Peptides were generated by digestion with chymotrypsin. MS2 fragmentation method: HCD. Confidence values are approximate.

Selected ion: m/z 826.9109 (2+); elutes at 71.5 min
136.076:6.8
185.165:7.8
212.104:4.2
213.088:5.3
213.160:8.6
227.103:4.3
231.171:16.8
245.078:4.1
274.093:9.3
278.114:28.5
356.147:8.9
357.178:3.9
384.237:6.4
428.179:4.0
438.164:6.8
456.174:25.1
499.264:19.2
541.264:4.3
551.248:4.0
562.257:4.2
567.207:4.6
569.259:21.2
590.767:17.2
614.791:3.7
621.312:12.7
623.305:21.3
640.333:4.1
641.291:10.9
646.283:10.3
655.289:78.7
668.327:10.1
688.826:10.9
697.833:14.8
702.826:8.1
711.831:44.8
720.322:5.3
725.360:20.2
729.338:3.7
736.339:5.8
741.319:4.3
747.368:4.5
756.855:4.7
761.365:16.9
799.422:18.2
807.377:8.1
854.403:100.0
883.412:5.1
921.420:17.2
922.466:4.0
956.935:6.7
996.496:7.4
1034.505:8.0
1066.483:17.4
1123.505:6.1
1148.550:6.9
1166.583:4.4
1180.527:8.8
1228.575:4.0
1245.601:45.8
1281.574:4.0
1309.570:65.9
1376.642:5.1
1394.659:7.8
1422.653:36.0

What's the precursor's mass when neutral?
Taking the proton mass 1.00728 off the m/z and then multiplying by 2 gives 1651.807 Da.

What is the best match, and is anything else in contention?
1) LNRDPEEPDGGELVL (confidence 99%)

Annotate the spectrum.
231.171 is y2 | 799.422 is y8 | 384.237 is b3 | 499.264 is b4 | 725.360 is b6 | 854.403 is b7 | 1066.483 is b9 | 1123.505 is b10 | 562.257 is b10 2+ | 1180.527 is b11 | 590.767 is b11 2+ | 1309.570 is b12 | 655.289 is b12 2+ | 1422.653 is b13 | 711.831 is b13 2+ | 761.365 is b14 2+ | 213.160 is y2-H2O | 646.283 is b12-H2O 2+ | 702.826 is b13-H2O 2+ | 1281.574 is a12 | 1394.659 is a13 | 213.088 is internal DP | 227.103 is internal PE | 356.147 is internal PEE | 357.178 is internal GGEL | 456.174 is internal PDGGE | 569.259 is internal PDGGEL

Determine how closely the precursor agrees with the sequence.
The calculated m/z is 826.9099, so the error is +1.2 ppm.

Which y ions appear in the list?
y2 and y8.

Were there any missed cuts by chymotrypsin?
Uncut after L1 and L13; total 2.